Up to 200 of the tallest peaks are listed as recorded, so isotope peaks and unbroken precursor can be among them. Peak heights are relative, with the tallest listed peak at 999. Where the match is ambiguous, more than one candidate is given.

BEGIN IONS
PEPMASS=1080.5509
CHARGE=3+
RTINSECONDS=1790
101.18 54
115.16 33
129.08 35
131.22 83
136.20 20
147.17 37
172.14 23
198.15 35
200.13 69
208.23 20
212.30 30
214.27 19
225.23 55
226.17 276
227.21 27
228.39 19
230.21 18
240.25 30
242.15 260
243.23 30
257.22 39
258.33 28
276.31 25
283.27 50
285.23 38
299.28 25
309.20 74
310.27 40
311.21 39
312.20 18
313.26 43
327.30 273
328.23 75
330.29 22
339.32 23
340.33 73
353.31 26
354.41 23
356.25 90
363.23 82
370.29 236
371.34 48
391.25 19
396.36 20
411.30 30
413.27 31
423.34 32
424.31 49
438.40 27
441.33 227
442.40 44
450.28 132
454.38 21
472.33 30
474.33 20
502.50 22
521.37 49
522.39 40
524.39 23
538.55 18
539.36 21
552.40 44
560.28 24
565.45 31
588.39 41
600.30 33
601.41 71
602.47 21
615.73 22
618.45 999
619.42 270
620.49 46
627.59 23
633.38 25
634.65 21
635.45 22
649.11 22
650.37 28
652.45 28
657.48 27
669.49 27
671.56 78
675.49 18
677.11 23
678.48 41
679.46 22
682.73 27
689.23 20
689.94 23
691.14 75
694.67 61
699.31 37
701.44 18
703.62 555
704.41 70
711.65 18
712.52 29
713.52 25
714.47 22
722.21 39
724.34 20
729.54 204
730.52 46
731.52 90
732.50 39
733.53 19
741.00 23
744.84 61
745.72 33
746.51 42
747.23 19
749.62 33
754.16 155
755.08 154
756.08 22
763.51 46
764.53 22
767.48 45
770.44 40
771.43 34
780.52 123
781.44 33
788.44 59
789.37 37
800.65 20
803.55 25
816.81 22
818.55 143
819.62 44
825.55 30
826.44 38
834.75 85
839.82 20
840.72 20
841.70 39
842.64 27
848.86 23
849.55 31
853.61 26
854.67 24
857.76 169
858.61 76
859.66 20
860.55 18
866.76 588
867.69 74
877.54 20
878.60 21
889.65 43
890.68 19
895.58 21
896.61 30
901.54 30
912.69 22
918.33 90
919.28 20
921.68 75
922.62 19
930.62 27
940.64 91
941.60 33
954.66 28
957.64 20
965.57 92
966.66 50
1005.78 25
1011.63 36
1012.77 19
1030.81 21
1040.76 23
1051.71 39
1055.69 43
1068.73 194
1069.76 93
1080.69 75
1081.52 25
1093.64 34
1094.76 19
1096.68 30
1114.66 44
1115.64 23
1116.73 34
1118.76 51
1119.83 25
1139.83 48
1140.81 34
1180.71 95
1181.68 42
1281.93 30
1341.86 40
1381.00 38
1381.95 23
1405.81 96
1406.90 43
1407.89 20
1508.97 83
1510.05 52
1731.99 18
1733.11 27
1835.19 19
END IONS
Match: LQQAPNQPKIYVQPQTPQSQM(ox)SLPASSEK
P(correct): 99%
Lower-ranked matches: none close
Mods: oxidation on M21
Formula: C140H227N39O47S
Calculated monoisotopic mass: 3238.6292 Da
Mass error: +0.5 ppm
Intensity explained: 47%
Bonds covered: 21 of 28
Residues whose order the peaks leave open: L1-Q2, P5-N6, K9-I10, Y11-Q13, P17-Q18, P24-A25
Annotation: 136.20 imm Y, 147.17 y1, 225.23 b2-NH3, 242.15 b2, 276.31 y2, 353.31 b3-NH3, 363.23 y3, 370.29 b3, 371.34 b3 isotope, 423.34 b4-H2O, 424.31 b4-NH3, 441.33 b4, 442.40 b4 isotope, 450.28 y4, 601.41 y6-NH3, 602.47 y6-NH3 isotope, 618.45 y6, 619.42 y6 isotope, 635.45 b6-NH3, 652.45 b6, 703.62 y13^2, 731.52 y7, 732.50 y7 isotope, 754.16 y14^2, 763.51 b7-NH3, 764.53 b7-NH3 isotope, 780.52 b7, 781.44 b7 isotope, 803.55 b14^2, 818.55 y8, 819.62 y8 isotope, 857.76 y16-H2O^2 or y23-H2O^3, 866.76 y16^2, 877.54 b8, 918.33 b16^2, 965.57 y9, 1093.64 y10, 1094.76 y10 isotope, 1118.76 b10, 1119.83 b10 isotope, 1180.71 y11, 1181.68 y11 isotope, 1405.81 y13, 1406.90 y13 isotope, 1508.97 b13, 1510.05 b13 isotope, 1731.99 y16, 1835.19 b16

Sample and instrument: Sample details: run type: standard; material: synthetic tryptic peptide pool. Instrument: Orbitrap Fusion ETD, HCD. Expect fragment mass errors of up to 0.5 m/z. These are synthetic peptides, not a digest.